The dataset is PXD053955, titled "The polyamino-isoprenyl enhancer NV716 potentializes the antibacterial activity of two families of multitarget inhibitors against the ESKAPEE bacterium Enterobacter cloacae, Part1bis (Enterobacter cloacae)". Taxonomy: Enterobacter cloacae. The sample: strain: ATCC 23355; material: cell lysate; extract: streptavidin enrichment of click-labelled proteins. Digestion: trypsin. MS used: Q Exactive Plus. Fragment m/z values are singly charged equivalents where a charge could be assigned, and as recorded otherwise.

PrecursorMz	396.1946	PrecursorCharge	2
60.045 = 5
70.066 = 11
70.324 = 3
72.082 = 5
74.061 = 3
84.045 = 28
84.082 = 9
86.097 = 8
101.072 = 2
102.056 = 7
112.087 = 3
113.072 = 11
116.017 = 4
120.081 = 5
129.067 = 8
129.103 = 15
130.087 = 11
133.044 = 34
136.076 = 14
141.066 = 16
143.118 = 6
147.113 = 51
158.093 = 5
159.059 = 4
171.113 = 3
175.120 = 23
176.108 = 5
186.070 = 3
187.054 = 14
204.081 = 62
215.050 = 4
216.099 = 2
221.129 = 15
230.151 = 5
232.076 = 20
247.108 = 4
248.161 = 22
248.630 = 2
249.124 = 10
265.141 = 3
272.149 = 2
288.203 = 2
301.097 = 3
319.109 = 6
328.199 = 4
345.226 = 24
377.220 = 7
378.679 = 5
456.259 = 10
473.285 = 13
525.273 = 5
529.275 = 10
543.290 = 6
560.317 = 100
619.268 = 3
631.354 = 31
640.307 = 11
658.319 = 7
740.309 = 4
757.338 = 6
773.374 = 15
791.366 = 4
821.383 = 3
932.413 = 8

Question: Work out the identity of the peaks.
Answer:
175.120,y1
288.203,y2
345.226,y3
473.285,y4
560.317,y5
631.354,y6
232.076,b2
319.109,b3
158.093,y1-NH3
328.199,y3-NH3
456.259,y4-NH3
543.290,y5-NH3
272.149,y5-NH3^2
301.097,b3-H2O
133.044,a1
204.081,a2
143.118,GL-CO internal
171.113,GL internal
216.099,SQ internal
60.045,imm. S
84.045,imm. Q-NH3
86.097,imm. L/I
101.072,imm. Q
112.087,imm. R-NH3

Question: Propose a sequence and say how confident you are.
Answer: C[Carbamidomethyl]ASQGLR
Probability: 99%
Close rivals: n/a

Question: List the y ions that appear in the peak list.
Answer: y1, y2, y3, y4, y5 and y6.

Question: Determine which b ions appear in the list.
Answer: b2 and b3.

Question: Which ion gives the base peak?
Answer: For m/z 560.317, the assignment is y5: the last 5 residues (SQGLR), charge 1+.